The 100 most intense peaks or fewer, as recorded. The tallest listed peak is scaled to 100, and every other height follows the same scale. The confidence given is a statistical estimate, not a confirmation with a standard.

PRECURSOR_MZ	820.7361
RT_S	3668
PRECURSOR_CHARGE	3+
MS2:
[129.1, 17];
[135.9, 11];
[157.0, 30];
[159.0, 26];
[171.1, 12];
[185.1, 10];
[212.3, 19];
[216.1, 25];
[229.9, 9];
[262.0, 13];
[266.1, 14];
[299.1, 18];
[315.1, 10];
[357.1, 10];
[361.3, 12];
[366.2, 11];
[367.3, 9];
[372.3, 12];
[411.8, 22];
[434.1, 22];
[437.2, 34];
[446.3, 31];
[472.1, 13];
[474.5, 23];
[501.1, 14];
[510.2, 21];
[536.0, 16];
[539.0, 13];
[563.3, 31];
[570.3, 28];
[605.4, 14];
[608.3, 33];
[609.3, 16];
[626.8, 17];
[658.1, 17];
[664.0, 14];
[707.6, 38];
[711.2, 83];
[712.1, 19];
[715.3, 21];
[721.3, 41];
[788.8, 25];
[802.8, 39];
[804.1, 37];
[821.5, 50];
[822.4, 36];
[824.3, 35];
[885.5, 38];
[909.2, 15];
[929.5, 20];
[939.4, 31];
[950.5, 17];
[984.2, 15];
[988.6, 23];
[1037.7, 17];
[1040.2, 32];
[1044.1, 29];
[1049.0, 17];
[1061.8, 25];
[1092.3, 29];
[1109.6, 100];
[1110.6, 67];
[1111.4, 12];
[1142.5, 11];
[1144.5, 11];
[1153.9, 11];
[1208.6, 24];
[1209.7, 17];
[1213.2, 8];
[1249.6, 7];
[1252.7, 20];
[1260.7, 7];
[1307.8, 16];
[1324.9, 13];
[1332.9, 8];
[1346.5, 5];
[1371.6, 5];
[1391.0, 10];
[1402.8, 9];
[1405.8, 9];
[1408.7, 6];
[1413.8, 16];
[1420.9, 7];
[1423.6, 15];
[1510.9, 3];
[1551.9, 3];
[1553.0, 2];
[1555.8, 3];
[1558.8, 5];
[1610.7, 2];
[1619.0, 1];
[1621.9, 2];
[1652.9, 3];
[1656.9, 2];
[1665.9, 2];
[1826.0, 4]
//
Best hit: HQLNDITSQSQVGLQTFEATDK, 0.99
Calculated monoisotopic mass: 2459.1928 Da; Mass error: -2.6 ppm; Share of listed intensity explained: 29%; Cleavages seen: 13 of 21; Protein: A-kinase anchor protein 9 (Akap9, Q70FJ1); Protein's organism: Mus musculus
Assignments:
129.1  y1-H2O
262.0  y2
266.1  b2
361.3  b6(2+) or b3-H2O
411.8  b7(2+)
434.1  y4
563.3  y5
608.3  b5
609.3  b5 M+1
626.8  b11(2+)
721.3  b6
939.4  y8
1109.6  y10
1110.6  y10 M+1
1208.6  y11
1209.7  y11 M+1
1252.7  b11
1408.7  b13
1423.6  y13
1551.9  y14
1553.0  y14 M+1

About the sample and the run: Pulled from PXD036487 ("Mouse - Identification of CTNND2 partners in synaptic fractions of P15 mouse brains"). Species: Mus musculus. Digested with trypsin. Acquisition: HCD on Orbitrap Fusion. Fragment masses are of low resolution, good to about 0.5 m/z.